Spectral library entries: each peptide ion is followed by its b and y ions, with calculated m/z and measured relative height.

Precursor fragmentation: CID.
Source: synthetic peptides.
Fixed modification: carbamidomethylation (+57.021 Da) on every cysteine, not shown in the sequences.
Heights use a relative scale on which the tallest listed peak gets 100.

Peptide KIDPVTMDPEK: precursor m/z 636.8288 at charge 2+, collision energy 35
242.186;4 = b2
276.155;5 = y2
277.171;1 = b5++
310.141;3 = y5++
357.213;3 = b3
373.208;4 = y3
393.215;2 = b7++
410.199;10 = y7++
450.728;15 = b8++
454.266;2 = b4
488.235;2 = y4
499.255;8 = b9++
516.239;67 = y9++
553.334;2 = b5
563.776;19 = b10++
619.276;100 = y5
654.382;1 = b6
720.323;1 = y6
785.423;1 = b7
900.450;15 = b8
916.444;1 = y8
997.502;4 = b9
1031.471;3 = y9
1126.545;21 = b10
1144.555;4 = y10

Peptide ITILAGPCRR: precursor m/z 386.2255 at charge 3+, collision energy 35
166.114;1 = y2++
175.119;1 = y1
215.139;12 = b2
246.129;1 = y3++
294.655;1 = y4++
323.166;5 = y5++
328.223;1 = b3
358.685;10 = y6++
415.227;20 = y7++
441.307;1 = b4
471.769;100 = y8++
491.251;1 = y3
491.779;1 = b9++
512.344;1 = b5
522.293;47 = y9++
569.366;1 = b6
588.303;1 = y4
645.325;1 = y5
716.362;1 = y6

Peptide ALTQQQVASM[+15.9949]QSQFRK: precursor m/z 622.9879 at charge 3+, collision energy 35
185.128;1 = b2
286.176;2 = b3
289.674;1 = y4++
303.214;1 = y2
333.190;1 = y5++
397.219;1 = y6++
414.235;1 = b4
450.282;1 = y3
470.737;1 = y7++
514.253;5 = y8++
542.293;2 = b5
549.772;13 = y9++
578.341;1 = y4
599.306;14 = y10++
663.335;16 = y11++
665.373;1 = y5
670.352;1 = b6
727.364;37 = y12++
769.420;1 = b7
791.394;26 = y13++
793.432;1 = y6
840.457;1 = b8
841.918;100 = y14++
860.925;2 = b15++
898.460;1 = y15++
927.489;1 = b9
940.467;1 = y7
1027.499;1 = y8
1074.525;1 = b10
1098.536;1 = y9
1202.583;1 = b11
1289.615;1 = b12

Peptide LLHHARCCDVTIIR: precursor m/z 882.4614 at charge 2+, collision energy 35
288.203;2 = y2
364.234;5 = b3
401.287;2 = y3
438.734;1 = y7++
501.293;3 = b4
502.335;4 = y4
524.750;1 = b8++
572.330;4 = b5
582.263;5 = b9++
601.403;90 = y5
631.798;5 = b10++
682.322;10 = b11++
700.848;3 = y11++
716.430;4 = y6
728.431;5 = b6
738.864;10 = b12++
769.377;8 = y12++
795.406;4 = b13++
825.919;2 = y13++
876.461;2 = y7
888.462;1 = b7
1036.491;10 = y8
1048.493;1 = b8
1163.520;100 = b9
1192.593;1 = y9
1262.588;5 = b10
1263.630;2 = y10
1363.636;2 = b11
1400.689;1 = y11
1476.720;5 = b12
1537.747;1 = y12
1589.804;12 = b13

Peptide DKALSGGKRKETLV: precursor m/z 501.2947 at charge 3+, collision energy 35
158.087;1 = b3++
231.170;2 = y2
244.129;7 = b2
258.145;1 = b5++
295.181;1 = y5++
315.166;4 = b3
332.218;1 = y3
373.232;1 = y6++
379.214;1 = b8++
428.250;5 = b4
437.279;3 = y7++
457.264;44 = b9++
461.261;1 = y4
494.301;4 = y9++
515.282;4 = b5
521.312;4 = b10++
537.817;17 = y10++
572.304;12 = b6
585.833;10 = b11++
589.356;3 = y5
594.359;36 = y11++
629.878;100 = y12++
636.357;5 = b12++
692.899;25 = b13++
693.925;7 = y13++
745.457;1 = y6
757.420;1 = b8
873.552;1 = y7
913.521;1 = b9
930.573;1 = y8
987.595;1 = y9
1041.616;1 = b10
1074.627;1 = y10

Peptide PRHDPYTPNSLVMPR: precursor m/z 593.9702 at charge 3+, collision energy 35
175.119;4 = y1
196.114;1 = b3++
202.110;3 = y3++
253.627;5 = b4++
254.161;3 = b2
272.172;6 = y2
302.154;4 = b5++
308.186;1 = y5++
351.702;3 = y6++
383.685;12 = b6++
391.220;6 = b3
403.212;22 = y3
434.209;52 = b7++
457.250;100 = y8++
502.281;49 = y4
506.247;51 = b4
507.774;27 = y9++
539.757;24 = b9++
583.273;17 = b10++
589.305;2 = y10++
603.300;1 = b5
615.365;11 = y5
637.832;37 = y11++
639.815;34 = b11++
689.349;31 = b12++
695.345;4 = y12++
702.397;17 = y6
754.869;8 = b13++
763.875;5 = y13++
766.363;19 = b6
803.396;12 = b14++
816.440;15 = y7
867.411;40 = b7
913.492;49 = y8
1014.540;6 = y9
1165.538;1 = b10
1177.603;1 = y10

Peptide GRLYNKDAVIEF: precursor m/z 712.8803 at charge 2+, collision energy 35
214.130;6 = b2
295.129;7 = y2
327.214;5 = b3
366.711;4 = b6++
408.213;13 = y3
411.224;1 = y7++
424.225;10 = b7++
459.743;16 = b8++
490.277;29 = b4
507.281;18 = y4
509.277;33 = b9++
565.819;100 = b10++
578.318;6 = y5
604.320;42 = b5
606.319;1 = y10++
630.341;81 = b11++
684.370;3 = y11++
693.345;1 = y6
732.415;35 = b6
821.440;3 = y7
847.442;54 = b7
918.479;26 = b8
935.483;4 = y8
1017.548;98 = b9
1098.547;2 = y9
1130.632;59 = b10
1211.631;2 = y10
1259.674;2 = b11

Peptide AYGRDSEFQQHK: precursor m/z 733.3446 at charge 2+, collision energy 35
235.108;1 = b2
284.172;11 = y2
292.129;1 = b3
390.170;1 = b7++
412.230;6 = y3
448.230;8 = b4
452.220;1 = y7++
463.704;1 = b8++
509.733;1 = y8++
527.733;5 = b9++
540.289;4 = y4
563.257;36 = b5
587.784;2 = y9++
591.762;6 = b10++
616.294;12 = y10++
650.289;5 = b6
660.292;91 = b11++
687.357;28 = y5
697.826;3 = y11++
779.332;40 = b7
816.400;2 = y6
903.432;24 = y7
926.400;23 = b8
1018.459;9 = y8
1054.459;46 = b9
1174.560;1 = y9
1182.517;100 = b10
1231.581;1 = y10
1319.576;25 = b11
1394.645;1 = y11